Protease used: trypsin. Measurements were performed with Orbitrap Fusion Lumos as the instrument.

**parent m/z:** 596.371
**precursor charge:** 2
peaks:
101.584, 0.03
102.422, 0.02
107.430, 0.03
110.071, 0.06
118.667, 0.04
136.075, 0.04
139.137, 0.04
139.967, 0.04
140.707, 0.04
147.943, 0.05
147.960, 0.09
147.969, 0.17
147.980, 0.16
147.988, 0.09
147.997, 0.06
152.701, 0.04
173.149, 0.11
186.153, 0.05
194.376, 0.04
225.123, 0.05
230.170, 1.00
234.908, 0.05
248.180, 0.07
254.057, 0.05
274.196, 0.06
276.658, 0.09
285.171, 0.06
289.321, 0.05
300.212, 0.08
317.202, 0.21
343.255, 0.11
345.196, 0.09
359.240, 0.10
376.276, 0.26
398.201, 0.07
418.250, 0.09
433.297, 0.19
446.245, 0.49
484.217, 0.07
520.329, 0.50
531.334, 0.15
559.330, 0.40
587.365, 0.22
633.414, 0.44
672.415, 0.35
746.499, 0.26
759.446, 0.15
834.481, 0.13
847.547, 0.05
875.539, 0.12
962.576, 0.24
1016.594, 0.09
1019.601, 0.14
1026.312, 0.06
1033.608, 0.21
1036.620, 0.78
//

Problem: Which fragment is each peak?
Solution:
intact tag: 230.170
b(1): 317.202
y(1): 376.276
a(2): 418.250
y(2): 433.297
b(2): 446.245
y(3): 520.329
a(3): 531.334
b(3): 559.330
precursor-H2O++: 587.365
y(4): 633.414
b(4): 672.415
y(5): 746.499
b(5): 759.446
y(6): 875.539

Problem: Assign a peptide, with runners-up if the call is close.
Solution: [TMT6plex]-SEILSGK[TMT6plex]
ID confidence: confident, 99%

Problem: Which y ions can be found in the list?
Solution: y1, y2, y3, y4, y5 and y6.

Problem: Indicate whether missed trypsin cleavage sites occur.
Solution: It has none.

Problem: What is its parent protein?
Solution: Tyrosine-protein phosphatase non-receptor type 9 (PTPN9, A0A8I3P9N4), residues 262 to 268; it is shared, with other genes numbering 3.